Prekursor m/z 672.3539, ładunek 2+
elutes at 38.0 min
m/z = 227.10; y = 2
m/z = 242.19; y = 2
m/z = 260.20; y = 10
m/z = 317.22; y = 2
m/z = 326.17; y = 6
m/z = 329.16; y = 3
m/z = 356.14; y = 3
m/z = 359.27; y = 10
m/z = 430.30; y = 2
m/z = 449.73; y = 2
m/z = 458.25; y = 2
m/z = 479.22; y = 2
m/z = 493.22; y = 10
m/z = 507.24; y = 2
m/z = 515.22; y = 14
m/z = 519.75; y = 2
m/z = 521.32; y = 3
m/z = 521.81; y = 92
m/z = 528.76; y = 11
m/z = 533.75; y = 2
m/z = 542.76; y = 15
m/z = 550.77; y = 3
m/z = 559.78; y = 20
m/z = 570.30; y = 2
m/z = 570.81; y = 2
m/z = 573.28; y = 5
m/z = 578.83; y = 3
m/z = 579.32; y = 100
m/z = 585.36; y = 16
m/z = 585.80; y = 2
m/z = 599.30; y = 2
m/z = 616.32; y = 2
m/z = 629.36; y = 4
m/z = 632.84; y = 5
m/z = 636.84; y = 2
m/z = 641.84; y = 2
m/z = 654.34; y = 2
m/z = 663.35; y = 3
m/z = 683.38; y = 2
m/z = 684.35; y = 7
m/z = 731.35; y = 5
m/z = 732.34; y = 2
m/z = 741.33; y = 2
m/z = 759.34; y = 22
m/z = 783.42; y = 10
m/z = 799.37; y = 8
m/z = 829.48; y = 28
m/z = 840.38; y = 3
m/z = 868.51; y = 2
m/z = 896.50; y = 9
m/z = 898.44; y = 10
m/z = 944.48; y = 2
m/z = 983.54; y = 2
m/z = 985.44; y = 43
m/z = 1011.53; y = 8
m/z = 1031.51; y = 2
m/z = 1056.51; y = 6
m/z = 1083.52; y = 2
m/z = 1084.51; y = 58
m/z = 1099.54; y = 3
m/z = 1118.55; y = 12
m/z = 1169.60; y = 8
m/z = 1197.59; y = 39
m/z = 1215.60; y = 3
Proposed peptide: ADDGRPFPQ(deam)VIK [98%]
Formula: C60H94N16O19 | Monoisotopic mass: 1342.6881 Da | Backbone bonds with an ion: 8 of 11 | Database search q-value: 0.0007 | Observed mass: 1342.693 Da | Stretches of unproven order: G4-R5, P6-F7, P8-Q9
Assignments: 227.10 = PQ(deam) internal; 242.19 = y2-H2O; 260.20 = y2; 326.17 = PQ(deam)V internal; 329.16 = DGR internal; 359.27 = y3; 458.25 = GRPF internal; 493.22 = b9 2+; 515.22 = b5; 521.81 = y9 2+; 533.75 = b10-H2O 2+; 542.76 = b10 2+; 579.32 = y10 2+; 585.36 = y5; 599.30 = b11 2+; 636.84 = y11 2+; 663.35 = precursor-H2O 2+; 683.38 = PFPQ(deam)VI internal; 731.35 = a7; 741.33 = b7-H2O; 759.34 = b7; 829.48 = y7; 985.44 = b9; 1056.51 = a10; 1084.51 = b10; 1169.60 = a11; 1197.59 = b11

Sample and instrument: Species: Homo sapiens. The sample: material: cerebral cortex; time: adult. Enzyme used for proteolysis: trypsin. The instrument was LTQ Orbitrap Velos, and the fragmentation method was CID.